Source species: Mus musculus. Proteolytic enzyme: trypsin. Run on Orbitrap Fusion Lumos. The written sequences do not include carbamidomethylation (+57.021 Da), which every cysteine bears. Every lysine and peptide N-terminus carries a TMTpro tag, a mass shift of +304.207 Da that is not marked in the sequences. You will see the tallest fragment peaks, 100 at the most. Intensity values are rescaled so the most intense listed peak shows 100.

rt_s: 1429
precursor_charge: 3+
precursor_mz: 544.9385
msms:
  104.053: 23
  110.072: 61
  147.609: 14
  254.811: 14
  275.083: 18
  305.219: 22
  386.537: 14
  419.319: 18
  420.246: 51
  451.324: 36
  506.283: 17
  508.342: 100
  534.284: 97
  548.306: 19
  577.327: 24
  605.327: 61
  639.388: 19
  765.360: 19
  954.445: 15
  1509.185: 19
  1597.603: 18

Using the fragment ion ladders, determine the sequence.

The precursor at m/z 544.9385, charge 3+, has a neutral mass of 1631.794 Da.

y ladder, starting at 19.018 for water plus a proton, read from the C-terminus:
y1 451.324: +432.306 = K(+304.21)
y2 508.342: +57.018 = G
y3 639.388: +131.046 = M
Last y -> MH+ (whole peptide): 993.41 = residues not identified by this step

b ions, from the N-terminus, starting at a proton (1.007):
b1 420.246: +419.239 = D with the terminal +304.21
b2 534.284: +114.038 = N
b3 605.327: +71.043 = A
b4 765.360: +160.033 = C(+57.02)

Joining the ladders at b 765.360 and y 639.388: 229.06 = a gap (could be D + N, in either order)

Together the steps give DNAC[gap 229.06]MGK, with each open stretch written as its mass.

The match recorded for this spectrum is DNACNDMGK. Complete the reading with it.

ND accounts for the 229.06 gap (calc. 229.070).
The whole peptide comes to 1631.789 Da, against 1631.794 measured.

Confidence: 0.99
Fragment ions: 104.053 immonium M, 275.083 CN internal, 305.219 whole tag, 420.246 b1, 451.324 y1, 508.342 y2, 534.284 b2, 577.327 a3, 605.327 b3, 639.388 y3, 765.360 b4